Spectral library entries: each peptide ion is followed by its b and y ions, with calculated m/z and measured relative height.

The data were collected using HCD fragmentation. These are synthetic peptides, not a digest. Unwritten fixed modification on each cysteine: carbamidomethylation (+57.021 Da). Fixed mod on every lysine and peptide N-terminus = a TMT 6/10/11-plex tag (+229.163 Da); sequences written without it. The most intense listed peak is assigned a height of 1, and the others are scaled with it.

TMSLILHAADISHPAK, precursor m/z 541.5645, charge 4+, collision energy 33
  272.686 / 0.710 (y3^2+)
  331.218 / 0.030 (b1)
  341.216 / 0.060 (y4^2+)
  376.276 / 0.330 (y1)
  425.905 / 0.210 (y10^3+)
  441.274 / 0.080 (y6^2+)
  447.313 / 0.330 (y2)
  513.304 / 0.180 (b7^2+)
  534.306 / 0.130 (y8^2+)
  540.631 / 0.040 (b13^3+)
  544.366 / 1.000 (y3)
  548.823 / 0.150 (b8^2+)
  569.825 / 0.300 (y9^2+)
  584.341 / 0.080 (b9^2+)
  638.354 / 0.340 (y10^2+)
  641.855 / 0.490 (b10^2+)
  662.374 / 0.360 (b4)
  681.424 / 0.040 (y4)
  694.896 / 0.120 (y11^2+)
  698.397 / 0.100 (b11^2+)
  741.913 / 0.250 (b12^2+)
  768.457 / 0.050 (y5)
  775.459 / 0.330 (b5)
  810.443 / 0.060 (b13^2+)
  881.541 / 0.030 (y6)
  888.543 / 0.280 (b6)

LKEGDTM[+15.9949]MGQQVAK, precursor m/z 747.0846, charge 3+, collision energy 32
  343.254 / 0.090 (b1)
  350.760 / 0.060 (b2^2+)
  376.276 / 0.480 (y1)
  415.281 / 0.130 (b3^2+)
  447.313 / 1.000 (y2)
  501.305 / 1.000 (b5^2+)
  546.381 / 0.630 (y3)
  551.829 / 0.220 (b6^2+)
  625.347 / 0.360 (b7^2+)
  674.440 / 0.450 (y4)
  690.867 / 0.230 (b8^2+)
  719.378 / 0.220 (b9^2+)
  783.407 / 0.340 (b10^2+)
  802.498 / 0.110 (y5)
  829.555 / 0.040 (b3)
  847.436 / 0.340 (b11^2+)
  859.520 / 0.380 (y6)
  896.971 / 0.140 (b12^2+)
  932.489 / 0.040 (b13^2+)
  990.560 / 0.130 (y7)
  1001.603 / 0.180 (b5)
  1102.651 / 0.070 (b6)
  1238.643 / 0.070 (y9)
  1249.686 / 0.040 (b7)
  1380.727 / 0.040 (b8)
  1410.692 / 0.030 (y11)
  1437.748 / 0.030 (b9)

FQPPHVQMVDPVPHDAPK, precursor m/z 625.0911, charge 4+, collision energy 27
  376.276 / 0.057 (y1)
  398.729 / 0.057 (y5^2+)
  418.734 / 0.086 (b5^2+)
  447.256 / 0.886 (y6^2+)
  468.269 / 0.057 (b6^2+)
  473.328 / 0.229 (y2)
  505.297 / 0.029 (b2)
  532.298 / 0.114 (b7^2+)
  544.366 / 0.114 (y3)
  545.316 / 0.571 (y8^2+)
  597.818 / 0.114 (b8^2+)
  613.657 / 0.057 (b14^3+)
  647.352 / 0.114 (b9^2+)
  652.000 / 0.086 (b15^3+)
  659.393 / 0.143 (y4)
  675.679 / 0.086 (b16^3+)
  704.866 / 1.000 (b10^2+)
  753.392 / 0.086 (b11^2+)
  796.451 / 0.029 (y5)
  802.926 / 0.286 (b12^2+)
  893.504 / 0.057 (y6)

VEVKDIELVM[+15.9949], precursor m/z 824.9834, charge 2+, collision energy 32
  166.053 / 0.080 (y1)
  265.122 / 0.060 (y2)
  329.239 / 0.060 (b1)
  378.206 / 0.010 (y3)
  458.281 / 0.070 (b2)
  515.321 / 0.440 (b5^2+)
  557.350 / 0.030 (b3)
  571.863 / 0.120 (b6^2+)
  636.384 / 0.760 (b7^2+)
  692.926 / 1.000 (b8^2+)
  742.460 / 0.900 (b9^2+)
  914.608 / 0.020 (b4)
  1029.635 / 0.070 (b5)
  1092.617 / 0.010 (y7)
  1142.719 / 0.030 (b6)
  1191.686 / 0.010 (y8)
  1271.761 / 0.090 (b7)
  1320.728 / 0.030 (y9)
  1384.845 / 0.060 (b8)
  1483.914 / 0.020 (b9)